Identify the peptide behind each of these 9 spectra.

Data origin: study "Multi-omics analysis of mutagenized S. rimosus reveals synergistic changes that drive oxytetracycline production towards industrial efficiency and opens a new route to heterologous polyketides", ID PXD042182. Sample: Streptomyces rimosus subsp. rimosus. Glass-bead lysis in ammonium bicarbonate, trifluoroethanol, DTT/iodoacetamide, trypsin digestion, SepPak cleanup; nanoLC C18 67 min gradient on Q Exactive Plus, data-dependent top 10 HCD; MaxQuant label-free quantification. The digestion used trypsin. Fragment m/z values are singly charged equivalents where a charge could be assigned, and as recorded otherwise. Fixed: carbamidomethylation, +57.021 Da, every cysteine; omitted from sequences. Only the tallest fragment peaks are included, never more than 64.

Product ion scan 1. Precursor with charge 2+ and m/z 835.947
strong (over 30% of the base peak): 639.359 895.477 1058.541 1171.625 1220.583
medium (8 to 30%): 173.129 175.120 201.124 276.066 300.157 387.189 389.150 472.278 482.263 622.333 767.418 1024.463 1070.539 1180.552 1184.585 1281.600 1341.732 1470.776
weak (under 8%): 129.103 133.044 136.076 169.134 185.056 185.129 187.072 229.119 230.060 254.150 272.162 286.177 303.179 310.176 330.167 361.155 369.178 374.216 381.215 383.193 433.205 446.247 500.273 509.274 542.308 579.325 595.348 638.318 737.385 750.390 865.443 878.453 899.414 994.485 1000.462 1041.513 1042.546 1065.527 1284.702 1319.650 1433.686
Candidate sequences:
- TVEGILYQQPPAAQR: 99%
Cleavages seen: 12 of 14
Measured neutral mass: 1669.879 Da
Fragment assignments: 136.08 [imm. Y] | 173.13 [a(2)] | 175.12 [y(1)] | 187.07 [internal EG] | 201.12 [b(2)] | 229.12 [internal VE] | 300.16 [internal EGI] | 303.18 [y(2)] | 330.17 [b(3)] | 369.18 [b(4)-H2O] | 374.22 [y(3)] | 387.19 [b(4)] | 472.28 [a(5)] | 482.26 [b(5)-H2O] | 500.27 [b(5)] | 542.31 [y(5)] | 595.35 [b(6)-H2O] | 622.33 [y(6)-NH3] | 639.36 [y(6)] | 750.39 [y(7)-NH3] | 767.42 [y(7)] | 878.45 [y(8)-NH3] | 895.48 [y(8)] | 1041.51 [y(9)-NH3] | 1058.54 [y(9)] | 1171.63 [y(10)] | 1284.70 [y(11)] | 1341.73 [y(12)] | 1470.78 [y(13)]

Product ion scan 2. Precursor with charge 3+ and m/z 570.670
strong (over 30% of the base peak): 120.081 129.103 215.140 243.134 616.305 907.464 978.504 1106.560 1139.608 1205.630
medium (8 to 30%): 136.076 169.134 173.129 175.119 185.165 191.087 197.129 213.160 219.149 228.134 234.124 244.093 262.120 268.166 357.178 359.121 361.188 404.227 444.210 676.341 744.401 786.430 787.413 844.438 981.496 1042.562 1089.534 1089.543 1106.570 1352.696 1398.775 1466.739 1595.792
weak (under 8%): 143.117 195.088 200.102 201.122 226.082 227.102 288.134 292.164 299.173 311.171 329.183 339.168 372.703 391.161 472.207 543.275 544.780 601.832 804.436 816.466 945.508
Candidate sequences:
- LVVPVALVDKPFEQR: 90%
Cleavages seen: 6 of 14
Measured neutral mass: 1708.988 Da
Fragment assignments: 120.08 [imm. F] | 175.12 [y(1)] | 185.17 [a(2)] | 213.16 [b(2)] | 601.83 [y(10)++] | 676.34 [y(5)] | 786.43 [y(6)-H2O] | 787.41 [y(6)-NH3] | 804.44 [y(6)] | 1398.78 [y(12)]

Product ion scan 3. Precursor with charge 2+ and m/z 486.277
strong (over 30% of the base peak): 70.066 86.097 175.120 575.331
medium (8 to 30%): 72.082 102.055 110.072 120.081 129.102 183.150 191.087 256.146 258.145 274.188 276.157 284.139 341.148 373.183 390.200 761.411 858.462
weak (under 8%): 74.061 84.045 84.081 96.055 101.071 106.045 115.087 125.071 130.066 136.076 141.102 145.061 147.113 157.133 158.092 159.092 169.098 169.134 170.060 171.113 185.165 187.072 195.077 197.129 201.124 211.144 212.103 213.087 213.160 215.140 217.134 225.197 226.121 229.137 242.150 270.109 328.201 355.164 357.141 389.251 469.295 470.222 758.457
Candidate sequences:
- LPWWLTR: 98%
Cleavages seen: 5 of 6
Measured neutral mass: 970.539 Da
Fragment assignments: 70.07 [imm. P] | 74.06 [imm. T] | 86.10 [imm. L/I] | 158.09 [y(1)-NH3] | 159.09 [imm. W] | 175.12 [y(1)] | 183.15 [a(2)] | 197.13 [internal LT-H2O] | 211.14 [b(2)] | 215.14 [internal LT] | 256.15 [internal PW-CO] | 284.14 [internal PW] | 389.25 [y(3)] | 470.22 [internal PWW] | 575.33 [y(4)] | 761.41 [y(5)] | 858.46 [y(6)]

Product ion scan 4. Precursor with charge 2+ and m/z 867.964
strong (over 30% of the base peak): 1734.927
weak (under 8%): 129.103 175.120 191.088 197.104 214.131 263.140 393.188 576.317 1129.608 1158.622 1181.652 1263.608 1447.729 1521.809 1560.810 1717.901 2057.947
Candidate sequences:
- GRPGWHIECVAIALR: 90%
Cleavages seen: 5 of 14
Measured neutral mass: 1733.913 Da
Fragment assignments: 175.12 [y(1)] | 197.10 [b(2)-NH3] | 214.13 [b(2)] | 1181.65 [y(10)] | 1263.61 [b(11)] | 1447.73 [b(13)] | 1521.81 [y(13)] | 1560.81 [b(14)] | 1734.93 [precursor]

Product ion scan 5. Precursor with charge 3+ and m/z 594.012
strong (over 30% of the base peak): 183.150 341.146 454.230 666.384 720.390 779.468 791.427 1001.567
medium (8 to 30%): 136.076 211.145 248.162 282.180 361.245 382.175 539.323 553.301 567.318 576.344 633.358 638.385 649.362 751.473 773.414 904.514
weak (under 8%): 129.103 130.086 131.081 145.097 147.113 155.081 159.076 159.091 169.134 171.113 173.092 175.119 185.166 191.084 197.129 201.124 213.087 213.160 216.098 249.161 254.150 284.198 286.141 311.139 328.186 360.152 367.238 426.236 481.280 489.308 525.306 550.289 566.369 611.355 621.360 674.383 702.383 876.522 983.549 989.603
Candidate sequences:
- LPDQIVIPIASGSQLTK: 99%
Cleavages seen: 13 of 16
Measured neutral mass: 1779.014 Da
Fragment assignments: 129.10 [y(1)-H2O] | 130.09 [y(1)-NH3] | 131.08 [internal AS-CO] | 147.11 [y(1)] | 159.08 [internal AS] | 183.15 [a(2)] | 185.17 [internal IV-CO] | 211.15 [b(2)] | 213.09 [internal PD] | 213.16 [internal IV] | 216.10 [internal SQ] | 248.16 [y(2)] | 282.18 [internal PIA] | 341.15 [internal PDQ] | 360.15 [internal SGSQ] | 361.25 [y(3)] | 426.24 [a(4)] | 454.23 [b(4)] | 489.31 [y(4)] | 539.32 [a(5)] | 550.29 [b(5)-NH3] | 553.30 [internal PDQIV] | 567.32 [b(5)] | 633.36 [y(6)] | 638.39 [a(6)] | 649.36 [b(6)-NH3] | 666.38 [b(6)] | 702.38 [y(7)-H2O] | 720.39 [y(7)] | 751.47 [a(7)] | 773.41 [y(8)-H2O] | 779.47 [b(7)] | 791.43 [y(8)] | 876.52 [b(8)] | 904.51 [y(9)] | 983.55 [y(10)-H2O] | 989.60 [b(9)] | 1001.57 [y(10)]

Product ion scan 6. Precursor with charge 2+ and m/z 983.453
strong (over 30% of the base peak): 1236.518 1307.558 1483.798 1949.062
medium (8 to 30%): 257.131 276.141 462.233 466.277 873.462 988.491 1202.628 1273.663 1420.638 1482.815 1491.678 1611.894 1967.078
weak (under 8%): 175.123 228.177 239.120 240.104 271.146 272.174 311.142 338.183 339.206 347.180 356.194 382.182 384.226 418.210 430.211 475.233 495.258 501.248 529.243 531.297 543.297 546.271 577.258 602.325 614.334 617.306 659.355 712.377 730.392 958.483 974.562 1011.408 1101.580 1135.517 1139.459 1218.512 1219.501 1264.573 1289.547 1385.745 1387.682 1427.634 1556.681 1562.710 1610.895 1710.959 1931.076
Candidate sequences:
- GAFQAALAPGATMSDDGTER: 90%
Cleavages seen: 9 of 19
Measured neutral mass: 1964.891 Da
Fragment assignments: 339.21 [internal LAPG] | 384.23 [internal QAAL] | 418.21 [internal AFQA] | 462.23 [y(4)] | 475.23 [b(5)] | 529.24 [b(6)-NH3] | 546.27 [b(6)] | 577.26 [y(5)] | 659.36 [b(7)] | 712.38 [b(8)-H2O] | 730.39 [b(8)] | 1011.41 [y(9)] | 1139.46 [y(11)] | 1218.51 [y(12)-H2O] | 1219.50 [y(12)-NH3] | 1236.52 [y(12)] | 1289.55 [y(13)-H2O] | 1307.56 [y(13)] | 1420.64 [y(14)] | 1491.68 [y(15)] | 1562.71 [y(16)]

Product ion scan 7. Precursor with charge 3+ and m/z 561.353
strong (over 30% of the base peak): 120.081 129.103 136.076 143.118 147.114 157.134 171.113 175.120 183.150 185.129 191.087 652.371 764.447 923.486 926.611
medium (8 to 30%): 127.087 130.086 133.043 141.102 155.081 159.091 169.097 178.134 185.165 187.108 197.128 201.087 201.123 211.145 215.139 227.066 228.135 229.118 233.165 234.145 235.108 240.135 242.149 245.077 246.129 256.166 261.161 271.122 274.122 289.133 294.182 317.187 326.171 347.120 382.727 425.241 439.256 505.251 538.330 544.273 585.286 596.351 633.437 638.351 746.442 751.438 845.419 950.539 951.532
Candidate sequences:
- LAAVICKPPLLVLFK: 90%
Cleavages seen: 6 of 14
Measured neutral mass: 1681.037 Da
Fragment assignments: 120.08 [imm. F] | 129.10 [y(1)-H2O] | 130.09 [y(1)-NH3] | 133.04 [imm. C(cam)] | 147.11 [y(1)] | 157.13 [a(2)] | 185.13 [b(2)] | 242.15 [internal AAV] | 256.17 [b(3)] | 294.18 [y(2)] | 633.44 [internal PPLLVL] | 926.61 [y(8)] | 950.54 [b(9)]

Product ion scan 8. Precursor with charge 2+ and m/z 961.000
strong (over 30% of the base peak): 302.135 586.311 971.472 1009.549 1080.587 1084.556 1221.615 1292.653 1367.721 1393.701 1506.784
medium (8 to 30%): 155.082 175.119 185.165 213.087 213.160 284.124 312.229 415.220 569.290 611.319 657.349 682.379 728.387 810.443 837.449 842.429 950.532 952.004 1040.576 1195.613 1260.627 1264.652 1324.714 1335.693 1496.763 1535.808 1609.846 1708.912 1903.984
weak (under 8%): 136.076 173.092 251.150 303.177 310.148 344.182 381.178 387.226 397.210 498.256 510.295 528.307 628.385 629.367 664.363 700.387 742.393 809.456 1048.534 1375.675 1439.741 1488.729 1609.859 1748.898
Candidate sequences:
- ATELLTAHLENAAPWGAR: 99%
Cleavages seen: 14 of 17
Measured neutral mass: 1919.985 Da
Fragment assignments: 155.08 [b(2)-H2O] | 173.09 [b(2)] | 175.12 [y(1)] | 251.15 [internal HL] | 284.12 [b(3)-H2O] | 302.14 [b(3)] | 303.18 [y(3)] | 344.18 [internal TEL] | 387.23 [a(4)] | 397.21 [b(4)-H2O] | 415.22 [b(4)] | 510.30 [b(5)-H2O] | 528.31 [b(5)] | 569.29 [y(5)-NH3] | 586.31 [y(5)] | 657.35 [y(6)] | 682.38 [b(7)-H2O] | 700.39 [b(7)] | 728.39 [y(7)] | 809.46 [a(8)] | 810.44 [y(15)++] | 837.45 [b(8)] | 842.43 [y(8)] | 950.53 [b(9)] | 952.00 [precursor-H2O++] | 971.47 [y(9)] | 1084.56 [y(10)] | 1221.62 [y(11)] | 1264.65 [b(12)] | 1292.65 [y(12)] | 1335.69 [b(13)] | 1393.70 [y(13)] | 1506.78 [y(14)] | 1748.90 [y(16)]

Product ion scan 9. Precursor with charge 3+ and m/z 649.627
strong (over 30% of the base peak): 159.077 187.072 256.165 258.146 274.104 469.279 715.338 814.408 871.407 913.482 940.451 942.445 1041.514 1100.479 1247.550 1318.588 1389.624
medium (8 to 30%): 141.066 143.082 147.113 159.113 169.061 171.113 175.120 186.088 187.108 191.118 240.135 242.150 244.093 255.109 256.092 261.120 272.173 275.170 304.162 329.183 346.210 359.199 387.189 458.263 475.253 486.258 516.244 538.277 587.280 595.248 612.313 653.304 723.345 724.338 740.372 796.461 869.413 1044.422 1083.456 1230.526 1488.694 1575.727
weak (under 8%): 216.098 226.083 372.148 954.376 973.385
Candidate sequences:
- DAGQSVAAFCAEQHEAQK: 99%
Cleavages seen: 16 of 17
Measured neutral mass: 1945.859 Da
Fragment assignments: 143.08 [internal AA] | 147.11 [y(1)] | 159.08 [a(2)] | 159.11 [internal SV-CO] | 169.06 [b(2)-H2O] | 171.11 [internal VA] | 186.09 [internal GQ] | 187.07 [b(2)] | 187.11 [internal SV] | 216.10 [a(3)] | 226.08 [b(3)-H2O] | 242.15 [internal VAA] | 244.09 [b(3)] | 258.15 [y(2)-NH3] | 275.17 [y(2)] | 329.18 [y(3)-NH3] | 346.21 [y(3)] | 372.15 [b(4)] | 475.25 [y(4)] | 612.31 [y(5)] | 723.35 [y(6)-NH3] | 740.37 [y(6)] | 869.41 [y(7)] | 940.45 [y(8)] | 1083.46 [y(9)-NH3] | 1100.48 [y(9)] | 1230.53 [y(10)-NH3] | 1247.55 [y(10)] | 1318.59 [y(11)] | 1389.62 [y(12)] | 1488.69 [y(13)] | 1575.73 [y(14)]